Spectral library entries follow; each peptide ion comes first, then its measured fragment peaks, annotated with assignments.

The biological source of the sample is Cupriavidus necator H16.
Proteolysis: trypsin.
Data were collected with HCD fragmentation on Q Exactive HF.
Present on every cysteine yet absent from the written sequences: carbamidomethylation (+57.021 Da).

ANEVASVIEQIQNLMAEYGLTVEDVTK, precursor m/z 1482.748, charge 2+
244.093 [9] <int. NE>
248.160 [20] <y(2)+>
315.130 [38] <b(3)+>
343.161 [15] <int. NEV>
347.229 [13] <y(3)+>
369.177 [10]
371.192 [8] <int. IEQ>
397.171 [13] <b(4)-NH3+>
414.198 [34] <b(4)+>
440.214 [8]
462.256 [30] <y(4)+>
466.193 [9]
468.208 [9] <b(5)-NH3+>
468.246 [10]
483.220 [30]
485.235 [21] <b(5)+>
537.230 [8]
539.282 [9]
554.256 [18] <b(6)-H2O+>
555.239 [8] <b(6)-NH3+>
565.262 [12]
572.266 [19] <b(6)+>
582.288 [34]
591.298 [50] <y(5)+>
636.298 [29]
653.325 [50] <b(7)-H2O+>
654.315 [24] <b(7)-NH3+>
671.335 [27] <b(7)+>
690.367 [31] <y(6)+>
766.411 [19] <b(8)-H2O+>
767.400 [13] <b(8)-NH3+>
784.423 [21] <b(8)+>
791.414 [67] <y(7)+>
895.453 [9] <b(9)-H2O+>
904.499 [18] <y(8)+>
913.462 [19] <b(9)+>
961.520 [85] <y(9)+>
1023.512 [9] <b(10)-H2O+>
1041.522 [26] <b(10)+>
1124.583 [85] <y(10)+>
1136.595 [9] <b(11)-H2O+>
1154.606 [31] <b(11)+>
1235.615 [9] <y(11)-H2O+>
1253.626 [57] <y(11)+>
1324.663 [100] <y(12)+>
1396.706 [9] <b(13)+>
1455.703 [95] <y(13)+>
1492.769 [12] <b(14)-NH3+>
1509.791 [31] <b(14)+>
1568.787 [38] <y(14)+>
1682.831 [58] <y(15)+>
1792.882 [10] <y(16)-H2O+>
1793.869 [42] <y(16)-NH3+>
1810.890 [71] <y(16)+>
1923.975 [44] <y(17)+>
2035.013 [15] <y(18)-NH3+>
2052.035 [28] <y(18)+>
2163.066 [9] <y(19)-H2O+>
2164.061 [15] <y(19)-NH3+>
2181.076 [52] <y(19)+>
2277.144 [9] <y(20)-NH3+>
2294.162 [51] <y(20)+>
2393.236 [7] <y(21)+>
2480.257 [11] <y(22)+>
Reliability: firm, 99%

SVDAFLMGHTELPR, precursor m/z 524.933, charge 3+
110.072 [4] <imm H>
114.092 [7]
120.081 [26] <imm F>
136.076 [2]
143.118 [1]
159.077 [4] <int. DA-CO>
159.113 [100] <a(2)+>
169.134 [2]
171.113 [1]
175.119 [3] <y(1)+>
187.071 [6] <int. DA>
187.108 [21] <b(2)+>
191.118 [2] <int. AF-CO>
195.088 [2] <int. GH>
215.103 [2] <int. VD>
217.137 [1]
219.113 [3] <int. AF>
233.165 [4] <int. FL-CO>
255.145 [2] <y(2)-NH3+>
261.160 [3] <int. FL>
272.172 [7] <y(2)+>
289.118 [5]
302.135 [9] <b(3)+>
312.155 [1]
326.129 [1] <int. MGH>
332.197 [2] <int. AFL>
334.140 [24] <int. DAF>
367.701 [3] <y(6)-H2O++>
373.172 [1] <b(4)+>
376.706 [4] <y(6)++>
385.256 [5] <y(3)+>
396.211 [3] <y(7)-H2O++>
405.217 [6] <y(7)++>
419.229 [1]
432.257 [3]
447.224 [6] <int. DAFL>
461.732 [3] <y(8)-H2O++>
470.737 [12] <y(8)++>
514.299 [4] <y(4)+>
518.274 [3] <y(9)-H2O++>
527.279 [11] <y(9)++>
591.808 [2] <y(10)-H2O++>
600.813 [11] <y(10)++>
605.327 [2]
615.346 [13] <y(5)+>
627.346 [2]
632.374 [1]
636.332 [6] <y(11)++>
684.841 [3] <y(12)-H2O++>
693.846 [17] <y(12)++>
718.412 [2]
740.429 [1]
749.329 [1]
752.405 [8] <y(6)+>
791.416 [2] <y(7)-H2O+>
809.427 [32] <y(7)+>
877.381 [1]
922.456 [1] <y(8)-H2O+>
940.467 [27] <y(8)+>
1002.429 [1]
1053.551 [10] <y(9)+>
1115.521 [1]
1200.624 [1] <y(10)+>
Reliability: firm, 99%

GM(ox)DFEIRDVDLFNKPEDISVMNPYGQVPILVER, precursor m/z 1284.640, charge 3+
303.177 [7]
304.162 [10] <y(2)+>
342.129 [8] <int. PED>
403.230 [10] <y(3)+>
455.214 [7] <int. PEDI>
516.314 [8] <y(4)+>
635.861 [7] <y(11)++>
726.450 [57] <y(6)+>
825.518 [15] <y(7)+>
909.370 [6]
953.577 [6] <y(8)+>
961.950 [4] <b(16)++>
962.952 [5]
980.418 [4] <b(8)+>
987.458 [4]
1010.599 [24] <y(9)+>
1015.486 [5] <b(9)-CH4SO+>
1019.463 [13] <b(17)++>
1076.004 [7] <b(18)++>
1078.553 [6] <y(19)++>
1079.057 [8] <y(19)++ 13C>
1079.485 [6] <b(9)+>
1120.021 [6]
1130.509 [11] <b(10)-CH4SO+>
1142.614 [5] <y(20)++>
1169.058 [7] <b(20)++>
1173.663 [10] <y(10)+>
1178.611 [4]
1180.523 [4]
1194.509 [23] <b(10)+>
1203.080 [4]
1234.575 [8] <b(21)++>
1243.591 [8] <b(11)-CH4SO+>
1246.611 [4]
1257.637 [5]
1259.602 [12]
1263.306 [31] <prec-CH4SO+++>
1270.717 [100] <y(11)+>
1278.633 [4] <prec-H2O+++>
1286.622 [10]
1291.600 [27] <b(22)++>
1307.592 [17] <b(11)+>
1329.702 [9] <y(23)++>
1384.759 [43] <y(12)+>
1390.662 [9] <b(12)-CH4SO+>
1409.591 [10]
1454.662 [19] <b(12)+>
1504.711 [7] <b(13)-CH4SO+>
1510.642 [10]
1515.799 [42] <y(13)+>
1532.235 [5]
1552.710 [4]
1563.733 [9] <b(27)++>
1568.703 [16] <b(13)+>
1581.673 [10]
1585.734 [6]
1614.872 [11] <y(14)+>
1632.800 [12] <b(14)-CH4SO+>
1694.767 [8]
1696.798 [17] <b(14)+>
1701.899 [25] <y(15)+>
1814.984 [12] <y(16)+>
1930.011 [5] <y(17)+>
2156.106 [27] <y(19)+>
Reliability: firm, 99%